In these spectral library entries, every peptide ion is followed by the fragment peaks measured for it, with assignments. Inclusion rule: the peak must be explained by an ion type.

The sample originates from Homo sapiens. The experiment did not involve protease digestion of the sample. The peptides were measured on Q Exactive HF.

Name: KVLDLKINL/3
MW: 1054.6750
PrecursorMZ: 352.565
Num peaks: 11
84.082 282 Imm-K-NH3
86.097 999 Imm-L/I
88.040 68 Imm-D
132.103 60 y1
210.161 16 b2-H2O
228.171 17 b2
229.120 16 y2-NH3
341.255 28 b3
456.283 50 b4
470.298 38 y4-NH3
569.370 31 b5
Reliability: 98%

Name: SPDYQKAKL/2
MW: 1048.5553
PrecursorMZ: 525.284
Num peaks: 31
84.045 126 Imm-Q-NH3
84.081 999 Imm-K-NH3
86.097 803 Imm-L/I
101.071 77 Imm-Q
132.102 128 y1
136.076 300 Imm-Y
157.097 594 a2
185.092 370 b2
200.140 124 int(KA)
213.087 219 int(PD)
251.103 132 int(DY-CO)
260.197 212 y2
279.098 138 int(DY)
282.108 146 b3-H2O
292.129 66 int(YQ)
300.119 346 b3
328.234 67 int(KAK)
331.235 97 y3
407.156 48 int(DYQ)
435.188 95 a4
459.328 182 y4
463.181 64 b4
491.261 69 int(YQKA)
570.364 58 y5-NH3
587.387 101 y5
591.241 62 b5
703.340 54 int(PDYQKA)
750.452 318 y6
790.374 118 b7
865.479 403 y7
962.532 252 y8
Reliability: 99%

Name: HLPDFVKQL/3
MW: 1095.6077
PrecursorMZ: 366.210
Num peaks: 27
84.045 130 Imm-Q-NH3
84.081 288 Imm-K-NH3
86.097 999 Imm-L/I
88.040 73 Imm-D
101.072 97 Imm-Q
110.072 232 Imm-H
120.081 739 Imm-F
132.102 195 y1
213.087 26 int(PD)
223.156 321 a2
228.171 67 int(VK)
242.151 61 y2-H2O
243.135 61 y2-NH3
251.151 604 b2
260.161 44 y2
356.231 27 int(VKQ)
360.155 44 int(PDF)
371.229 34 y3-NH3
388.256 145 y3
463.230 199 b4
470.301 25 y4-NH3
487.325 62 y4
582.302 26 a5
610.300 134 b5
709.368 42 b6
715.373 25 int(PDFVKQ)
837.462 38 b7
Reliability: 99%